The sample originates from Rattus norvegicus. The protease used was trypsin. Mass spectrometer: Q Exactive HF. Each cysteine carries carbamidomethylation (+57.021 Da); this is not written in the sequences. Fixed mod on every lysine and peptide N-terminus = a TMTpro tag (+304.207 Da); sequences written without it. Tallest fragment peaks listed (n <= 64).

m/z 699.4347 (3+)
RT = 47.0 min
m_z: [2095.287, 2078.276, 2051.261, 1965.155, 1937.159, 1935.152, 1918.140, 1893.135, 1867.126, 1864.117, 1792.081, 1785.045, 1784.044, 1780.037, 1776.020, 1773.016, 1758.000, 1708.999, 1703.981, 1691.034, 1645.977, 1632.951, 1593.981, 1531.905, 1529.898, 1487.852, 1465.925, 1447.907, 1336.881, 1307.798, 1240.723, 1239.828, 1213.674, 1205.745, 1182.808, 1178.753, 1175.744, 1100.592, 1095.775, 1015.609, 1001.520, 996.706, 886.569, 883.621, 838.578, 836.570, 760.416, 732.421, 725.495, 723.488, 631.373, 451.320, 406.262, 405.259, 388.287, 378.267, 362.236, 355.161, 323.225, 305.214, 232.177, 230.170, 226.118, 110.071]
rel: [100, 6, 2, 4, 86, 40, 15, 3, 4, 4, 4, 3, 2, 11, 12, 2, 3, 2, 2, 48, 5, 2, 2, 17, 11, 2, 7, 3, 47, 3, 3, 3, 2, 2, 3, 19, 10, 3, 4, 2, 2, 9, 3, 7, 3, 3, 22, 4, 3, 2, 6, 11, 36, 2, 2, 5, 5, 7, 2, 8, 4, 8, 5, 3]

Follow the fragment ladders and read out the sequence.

For the precursor at m/z 699.4347 in charge state 3+, the neutral mass is 2095.282 Da.

Here is the y series, read from the C-terminus and starting from water plus a proton (19.018):
y1 451.320: +432.302 = K(+304.21)
y2 883.621: +432.301 = K(+304.21)
y3 996.706: +113.085 = L/I
y4 1095.775: +99.069 = V
y5 1182.808: +87.033 = S
y6 1239.828: +57.020 = G
y7 1336.881: +97.053 = P
y8 1465.925: +129.044 = E
y9 1593.981: +128.056 = Q
y10 1691.034: +97.053 = P
The whole peptide (MH+) lies 405.26 above the last y ion, matching T with the terminal +304.21

For the b series, read from the N-terminus and start from a proton (1.007):
b1 406.262: +405.255 = T with the terminal +304.21
b3 631.373: +225.111 = a gap that fits P + Q (order open)
b4 760.416: +129.043 = E
b? 1001.520: +241.104 = residues not identified by this step
b? 1100.592: +99.072 = V
b? 1213.674: +113.082 = L/I
b? 1645.977: +432.303 = K(+304.21)
Interval from the last b ion to the full peptide (MH+ less H2O): 432.30 = K(+304.21)

The sequence assigned to this spectrum is TPQEPGSVLKK, and its computed mass is 2095.282 Da. Telling L from I takes more than these masses.

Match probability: 0.99
Fragment annotation:
451.320  y1
883.621  y2
996.706  y3
1095.775  y4
1182.808  y5
1239.828  y6
1336.881  y7
1465.925  y8
1593.981  y9
1691.034  y10
406.262  b1
631.373  b3
760.416  b4
1001.520  b7
1100.592  b8
1213.674  b9
1645.977  b10
1447.907  y8-H2O
378.267  a1
732.421  a4
355.161  PQE internal
886.569  PGSVLK internal
305.214  whole tag